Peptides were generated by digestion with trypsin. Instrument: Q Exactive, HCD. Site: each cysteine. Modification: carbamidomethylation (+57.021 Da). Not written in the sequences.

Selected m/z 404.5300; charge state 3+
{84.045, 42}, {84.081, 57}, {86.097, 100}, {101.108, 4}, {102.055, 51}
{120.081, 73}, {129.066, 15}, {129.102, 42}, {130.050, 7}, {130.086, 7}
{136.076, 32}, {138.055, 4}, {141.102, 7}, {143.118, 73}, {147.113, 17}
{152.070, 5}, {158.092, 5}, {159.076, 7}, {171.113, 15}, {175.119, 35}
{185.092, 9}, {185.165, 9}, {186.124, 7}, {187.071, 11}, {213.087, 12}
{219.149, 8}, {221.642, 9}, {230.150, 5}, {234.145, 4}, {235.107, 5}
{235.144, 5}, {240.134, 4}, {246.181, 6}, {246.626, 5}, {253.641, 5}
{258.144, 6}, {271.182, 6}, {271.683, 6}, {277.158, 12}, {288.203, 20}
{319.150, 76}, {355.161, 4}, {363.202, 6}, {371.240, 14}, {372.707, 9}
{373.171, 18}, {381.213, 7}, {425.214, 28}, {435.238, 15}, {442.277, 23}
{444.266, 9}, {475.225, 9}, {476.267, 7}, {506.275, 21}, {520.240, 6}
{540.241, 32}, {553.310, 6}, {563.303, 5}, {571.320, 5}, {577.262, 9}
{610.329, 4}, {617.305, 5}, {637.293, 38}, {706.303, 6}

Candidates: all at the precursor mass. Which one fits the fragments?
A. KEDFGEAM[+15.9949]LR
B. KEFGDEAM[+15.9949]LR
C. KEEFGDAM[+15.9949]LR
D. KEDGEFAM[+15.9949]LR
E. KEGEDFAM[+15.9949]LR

A fits best. Count of matched b and y ions: 10 for A, 8 for B, 7 for C, 8 for D and 7 for E.

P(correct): 0.99
Marked peaks: 84.045 = imm(E-H2O), 84.081 = imm(K-NH3), 86.097 = imm(L/I), 101.108 = a1, 102.055 = imm(E), 120.081 = imm(F), 158.092 = y1-NH3, 175.119 = y1, 221.642 = y4-CH4SO^2+, 230.150 = a2, 240.134 = b2-H2O, 253.641 = y4^2+, 258.144 = b2, 288.203 = y2, 355.161 = b3-H2O, 371.240 = y3-CH4SO, 373.171 = b3, 435.238 = y3, 442.277 = y4-CH4SO, 506.275 = y4, 520.240 = b4, 571.320 = y5-CH4SO, 577.262 = b5, 617.305 = y5-H2O, 706.303 = b6